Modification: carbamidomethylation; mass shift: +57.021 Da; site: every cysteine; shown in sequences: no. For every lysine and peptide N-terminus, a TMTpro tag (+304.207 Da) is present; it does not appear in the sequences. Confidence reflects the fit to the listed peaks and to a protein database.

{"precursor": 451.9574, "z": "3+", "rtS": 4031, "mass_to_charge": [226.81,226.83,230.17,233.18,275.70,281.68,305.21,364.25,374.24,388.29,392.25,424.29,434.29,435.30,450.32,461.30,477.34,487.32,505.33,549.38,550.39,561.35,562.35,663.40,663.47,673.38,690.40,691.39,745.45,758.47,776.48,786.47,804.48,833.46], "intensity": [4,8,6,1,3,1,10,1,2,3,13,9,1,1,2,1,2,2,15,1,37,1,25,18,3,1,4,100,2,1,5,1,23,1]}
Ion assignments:
y2++ 275.70
tag ion 305.21
a1 364.25
b1 392.25
y1-NH3 434.29
a2 477.34
b2-H2O 487.32
b2 505.33
y2 550.39
b3 562.35
a4 663.40
y3 663.47
b4-H2O 673.38
b4 691.39
a5 776.48
b5-H2O 786.47
b5 804.48
Ranking: {"SLGELVK": "highly likely"}
Molecular formula: C49[13C]14H110N10[15N]4O17 | Monoisotopic mass: 1352.8524 Da | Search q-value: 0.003 | Measured neutral mass: 1352.850 Da

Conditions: For digestion, trypsin was used. Instrument used: Orbitrap Fusion Lumos.